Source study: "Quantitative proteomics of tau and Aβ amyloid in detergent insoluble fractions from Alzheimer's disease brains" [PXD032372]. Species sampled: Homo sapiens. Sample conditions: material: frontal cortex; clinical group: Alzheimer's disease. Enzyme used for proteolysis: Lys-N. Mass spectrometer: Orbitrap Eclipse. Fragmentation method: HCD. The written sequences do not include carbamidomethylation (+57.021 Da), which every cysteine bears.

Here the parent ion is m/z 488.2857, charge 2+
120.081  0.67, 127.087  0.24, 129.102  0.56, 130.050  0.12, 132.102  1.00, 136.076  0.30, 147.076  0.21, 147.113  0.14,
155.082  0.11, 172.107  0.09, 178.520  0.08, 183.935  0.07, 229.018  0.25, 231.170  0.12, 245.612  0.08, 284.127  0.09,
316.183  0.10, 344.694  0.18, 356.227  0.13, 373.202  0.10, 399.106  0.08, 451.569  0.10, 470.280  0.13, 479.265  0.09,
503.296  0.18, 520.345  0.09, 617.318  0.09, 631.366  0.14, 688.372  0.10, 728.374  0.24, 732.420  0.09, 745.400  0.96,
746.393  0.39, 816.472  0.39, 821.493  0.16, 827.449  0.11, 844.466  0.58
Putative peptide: KGGLFQGGVL (99%)
PTMs: none
Chemical formula: C45H74N12O12
Precursor error: +2.0 ppm
Cleavages seen: 6 of 9
Species: Homo sapiens
Precursor neutral mass: 974.557 Da
Order not fixed by the main ion series: K1-L4
Identified fragments:
132.102 y1
745.400 b8
120.081 imm. F
844.466 b9
816.472 a9
728.374 b8-NH3
344.694 b7^2
503.296 b5
631.366 b6
356.227 b4
231.170 y2
827.449 b9-NH3
373.202 b8^2
688.372 b7
316.183 b6^2